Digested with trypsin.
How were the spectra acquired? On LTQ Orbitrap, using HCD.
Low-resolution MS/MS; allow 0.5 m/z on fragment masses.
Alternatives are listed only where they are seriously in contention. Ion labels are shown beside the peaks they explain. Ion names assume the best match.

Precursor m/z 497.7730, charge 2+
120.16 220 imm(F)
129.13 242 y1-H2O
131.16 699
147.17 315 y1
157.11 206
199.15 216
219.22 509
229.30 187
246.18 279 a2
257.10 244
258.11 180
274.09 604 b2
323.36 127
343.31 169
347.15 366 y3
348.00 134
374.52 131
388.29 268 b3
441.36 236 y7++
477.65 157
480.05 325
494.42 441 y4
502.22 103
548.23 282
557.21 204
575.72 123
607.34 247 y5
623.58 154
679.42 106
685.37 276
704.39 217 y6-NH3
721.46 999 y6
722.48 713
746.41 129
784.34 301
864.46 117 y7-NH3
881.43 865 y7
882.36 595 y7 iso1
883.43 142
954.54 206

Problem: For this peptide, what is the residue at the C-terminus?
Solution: Lysine [K].

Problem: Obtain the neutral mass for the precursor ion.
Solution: 993.531 Da, i.e. (m/z − 1.00728) × 2.

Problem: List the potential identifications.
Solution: LC[Carbamidomethyl]NIFSLK
ID confidence: 99%

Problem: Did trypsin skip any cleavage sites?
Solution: It has none.